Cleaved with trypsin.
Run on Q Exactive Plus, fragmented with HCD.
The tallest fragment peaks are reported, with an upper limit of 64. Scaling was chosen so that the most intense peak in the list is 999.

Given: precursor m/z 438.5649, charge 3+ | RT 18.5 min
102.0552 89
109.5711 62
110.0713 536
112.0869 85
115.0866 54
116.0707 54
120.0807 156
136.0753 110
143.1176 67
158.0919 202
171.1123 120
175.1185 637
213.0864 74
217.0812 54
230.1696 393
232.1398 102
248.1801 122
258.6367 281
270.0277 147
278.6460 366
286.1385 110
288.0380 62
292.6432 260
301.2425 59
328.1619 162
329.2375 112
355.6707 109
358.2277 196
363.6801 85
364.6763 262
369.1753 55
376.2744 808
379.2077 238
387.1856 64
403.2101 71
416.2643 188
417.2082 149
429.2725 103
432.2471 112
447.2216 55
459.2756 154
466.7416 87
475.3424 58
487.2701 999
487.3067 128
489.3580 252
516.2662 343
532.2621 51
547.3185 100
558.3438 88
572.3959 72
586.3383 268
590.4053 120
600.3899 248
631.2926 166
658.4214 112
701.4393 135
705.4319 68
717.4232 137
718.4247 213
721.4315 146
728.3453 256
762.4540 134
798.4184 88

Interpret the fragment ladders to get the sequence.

Charge 3+ and m/z 438.5649 put the neutral mass of the precursor at 1312.673 Da.

The y ladder begins at 19.018 (water plus a proton) and is read from the C-terminus:
y1 175.1185: +156.1007 = R
y2 232.1398: +57.0213 = G
y3 379.2077: +147.0679 = F
y4 516.2662: +137.0585 = H
y5 631.2926: +115.0264 = D
y6 728.3453: +97.0527 = P
Between the last y ion and the whole peptide (MH+): 585.33 = a gap that this step does not resolve

Start at 1.007 (a proton) and follow the b series from the N-terminus:
b(n) 358.2277: +357.2204 = a gap (could be Q, or A + G, after taking off the terminal +229.16, in either order)
b(n) 487.2701: +129.0424 = E
b(n) 586.3383: +99.0682 = V
b(n) 798.4184: +212.0801 = a gap (could be D + P, in either order)

From these steps alone: {357.2204}EVPDHFGR.

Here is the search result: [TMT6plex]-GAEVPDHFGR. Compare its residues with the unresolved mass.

- [TMT6plex]-GA: calculated 357.222, observed 357.2204
Total: 1312.673 Da calculated, 1312.673 Da from the precursor.

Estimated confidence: 0.99
Assigned peaks: 175.12 (y1 +R), 232.14 (y2 +G), 379.21 (y3 +F), 516.27 (y4 +H), 258.64 (y4 2+), 631.29 (y5 +D), 728.35 (y6 +P), 364.68 (y6 2+), 358.23 (b2 +[TMT6plex]-GA), 487.27 (b3 +E), 586.34 (b4 +V), 798.42 (b6 +PD), 158.09 (y1-NH3), 355.67 (y6-H2O 2+), 459.28 (a3), 558.34 (a4), 213.09 (internal-PD), 102.06 (E immonium), 110.07 (H immonium), 112.09 (R-NH3 immonium), 120.08 (F immonium), 230.17 (intact tag)